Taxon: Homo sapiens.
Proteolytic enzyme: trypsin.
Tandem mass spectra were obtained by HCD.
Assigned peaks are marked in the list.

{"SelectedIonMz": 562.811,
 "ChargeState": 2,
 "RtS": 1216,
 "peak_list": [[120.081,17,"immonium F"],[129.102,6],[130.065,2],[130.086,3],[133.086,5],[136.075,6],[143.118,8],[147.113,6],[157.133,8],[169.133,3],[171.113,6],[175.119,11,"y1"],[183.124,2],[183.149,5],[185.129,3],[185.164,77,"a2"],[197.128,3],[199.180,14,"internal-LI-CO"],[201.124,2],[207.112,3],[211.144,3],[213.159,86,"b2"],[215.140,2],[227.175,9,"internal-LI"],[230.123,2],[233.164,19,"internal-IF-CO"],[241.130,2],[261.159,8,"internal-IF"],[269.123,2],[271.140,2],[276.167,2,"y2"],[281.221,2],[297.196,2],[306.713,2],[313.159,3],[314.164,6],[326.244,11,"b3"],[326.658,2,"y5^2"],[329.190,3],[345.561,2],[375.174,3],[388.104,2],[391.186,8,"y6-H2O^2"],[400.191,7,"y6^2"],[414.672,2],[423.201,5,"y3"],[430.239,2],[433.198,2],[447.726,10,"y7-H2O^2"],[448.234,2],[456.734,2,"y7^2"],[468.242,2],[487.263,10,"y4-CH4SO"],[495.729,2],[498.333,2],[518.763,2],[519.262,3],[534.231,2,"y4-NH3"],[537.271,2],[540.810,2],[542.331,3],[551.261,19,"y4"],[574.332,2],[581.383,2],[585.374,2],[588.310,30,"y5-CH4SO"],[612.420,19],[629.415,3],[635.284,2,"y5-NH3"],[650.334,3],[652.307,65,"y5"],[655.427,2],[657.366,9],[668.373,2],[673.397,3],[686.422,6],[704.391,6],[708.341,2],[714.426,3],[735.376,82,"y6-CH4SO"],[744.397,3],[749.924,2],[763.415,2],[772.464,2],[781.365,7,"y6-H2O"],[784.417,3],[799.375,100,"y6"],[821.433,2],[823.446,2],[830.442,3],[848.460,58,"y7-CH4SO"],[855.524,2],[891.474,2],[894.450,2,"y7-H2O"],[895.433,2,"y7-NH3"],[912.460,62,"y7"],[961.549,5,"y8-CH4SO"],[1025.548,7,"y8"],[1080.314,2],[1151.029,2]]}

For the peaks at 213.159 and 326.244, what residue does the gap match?
Difference 113.085, in line with leucine or isoleucine (L/I) (residue mass 113.084).

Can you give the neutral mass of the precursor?
In daltons, 1123.607, from (m/z − 1.00728) × 2.

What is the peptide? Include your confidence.
VLIFTQM(ox)TR (0.99)